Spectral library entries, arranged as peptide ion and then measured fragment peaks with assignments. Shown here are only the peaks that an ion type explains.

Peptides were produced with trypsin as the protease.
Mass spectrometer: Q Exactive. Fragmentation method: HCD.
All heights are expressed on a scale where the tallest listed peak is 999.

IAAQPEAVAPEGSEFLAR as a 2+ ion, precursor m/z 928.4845
[143.081,65] = int AA
[157.133,205] = a2
[175.118,84] = y1
[185.128,726] = b2
[199.107,62] = int PE-28
[200.102,250] = int AQ
[201.088,32] = int EA
[227.102,194] = int PE
[246.155,56] = y2
[256.164,226] = b3
[271.140,175] = int AAQ
[298.139,323] = int PEA
[356.227,55] = a4
[359.241,38] = y3
[384.221,151] = b4
[397.208,233] = int PEAV
[468.244,153] = int PEAVA
[503.253,32] = y9^2
[506.307,63] = y4
[736.865,44] = y14^2
[737.364,71] = y14^2+i
[779.406,175] = y7
[791.893,90] = y15-18^2
[908.442,32] = y8
[1005.499,970] = y9
[1076.534,705] = y10
[1175.604,291] = y11
[1246.633,206] = y12
[1375.680,100] = y13
[1472.733,999] = y14
Reliability: confident